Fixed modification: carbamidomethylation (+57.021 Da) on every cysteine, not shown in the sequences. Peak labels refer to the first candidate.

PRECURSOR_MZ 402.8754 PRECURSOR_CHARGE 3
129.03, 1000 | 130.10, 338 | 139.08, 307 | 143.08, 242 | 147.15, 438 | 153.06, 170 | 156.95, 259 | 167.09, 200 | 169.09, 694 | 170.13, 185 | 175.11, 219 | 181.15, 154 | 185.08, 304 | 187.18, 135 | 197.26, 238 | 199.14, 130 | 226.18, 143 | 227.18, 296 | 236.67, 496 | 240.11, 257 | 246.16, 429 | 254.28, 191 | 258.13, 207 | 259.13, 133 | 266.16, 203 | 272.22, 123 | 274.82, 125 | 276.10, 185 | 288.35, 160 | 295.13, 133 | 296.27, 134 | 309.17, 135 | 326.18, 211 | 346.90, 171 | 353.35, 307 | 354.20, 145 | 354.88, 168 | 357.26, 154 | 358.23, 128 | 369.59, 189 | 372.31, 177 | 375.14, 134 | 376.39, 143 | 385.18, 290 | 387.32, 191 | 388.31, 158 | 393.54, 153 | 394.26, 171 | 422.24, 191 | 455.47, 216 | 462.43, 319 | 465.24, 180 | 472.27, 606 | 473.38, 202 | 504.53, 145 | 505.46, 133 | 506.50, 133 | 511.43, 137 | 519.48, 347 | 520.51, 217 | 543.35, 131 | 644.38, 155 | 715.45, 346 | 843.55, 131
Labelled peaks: 147.15 (y1 +K); 246.16 (y2 +V); 375.14 (y3 +E); 472.27 (y4 +P); 236.67 (y4++); 543.35 (y5 +A); 272.22 (y5++); 644.38 (y6 +T); 715.45 (y7 +A); 843.55 (y8 +K); 422.24 (y8++); 129.03 (y1-H2O); 357.26 (y3-H2O); 167.09 (b2-H3PO4); 266.16 (b3-H3PO4); 394.26 (b4-H3PO4); 473.38 (y4 13C)
Top hit: S(+79.97)PVKATAPEVK
Assignment confidence: almost certain
PTMs: phosphorylation on S1 | Elemental formula: C50H88N13O19P | Share of listed intensity explained: 34% | Bonds covered: 8 of 10 | Taxon: Homo sapiens | Precursor neutral mass: 1205.604 Da | Residues whose order the peaks leave open: S1-V3

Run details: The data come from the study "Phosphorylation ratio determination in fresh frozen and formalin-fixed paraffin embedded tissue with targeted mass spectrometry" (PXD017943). The analysed material came from Homo sapiens. Experimental condition: material: formalin-fixed paraffin-embedded brain tissue; clinical group: normal brain. Run on Orbitrap Fusion Lumos. Fragment tolerance: 0.5 m/z.